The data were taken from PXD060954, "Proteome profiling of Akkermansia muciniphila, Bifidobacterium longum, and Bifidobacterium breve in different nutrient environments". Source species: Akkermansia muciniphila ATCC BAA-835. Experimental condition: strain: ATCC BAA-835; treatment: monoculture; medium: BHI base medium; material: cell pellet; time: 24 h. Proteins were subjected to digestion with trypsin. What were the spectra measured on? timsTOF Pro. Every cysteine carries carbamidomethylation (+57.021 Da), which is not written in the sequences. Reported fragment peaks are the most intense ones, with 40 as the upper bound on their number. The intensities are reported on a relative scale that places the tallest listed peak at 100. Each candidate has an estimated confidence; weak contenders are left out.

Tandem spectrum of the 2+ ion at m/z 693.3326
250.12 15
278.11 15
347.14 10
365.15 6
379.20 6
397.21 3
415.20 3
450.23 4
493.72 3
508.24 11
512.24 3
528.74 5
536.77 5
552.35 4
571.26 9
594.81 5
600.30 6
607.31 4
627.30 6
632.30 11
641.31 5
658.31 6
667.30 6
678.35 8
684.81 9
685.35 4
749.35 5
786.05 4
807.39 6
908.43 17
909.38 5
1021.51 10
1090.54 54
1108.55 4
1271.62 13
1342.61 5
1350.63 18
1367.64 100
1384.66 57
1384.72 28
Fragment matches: 379.20 y3 +TMK | 508.24 y4 +E | 607.31 y5 +V | 678.35 y6 +A | 807.39 y7 +E | 908.43 y8 +T | 1021.51 y9 +I | 1108.55 y10 +S | 1271.62 y11 +Y | 278.11 b2 +NY | 365.15 b3 +S | 1090.54 y10-18 | 627.30 y11-18^2 | 347.14 b3-18 | 250.12 a2 | 684.81 precursor-17^2
Candidate sequences:
1. NYSITEAVETMK [99%]
Calculated monoisotopic mass: 1384.6544 Da
Precursor mass error: -2.7 ppm
Bond coverage: 9 of 11
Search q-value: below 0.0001
Organism: Akkermansia muciniphila
Neutral mass: 1384.651 Da
Residues the ladder does not order: T10-K12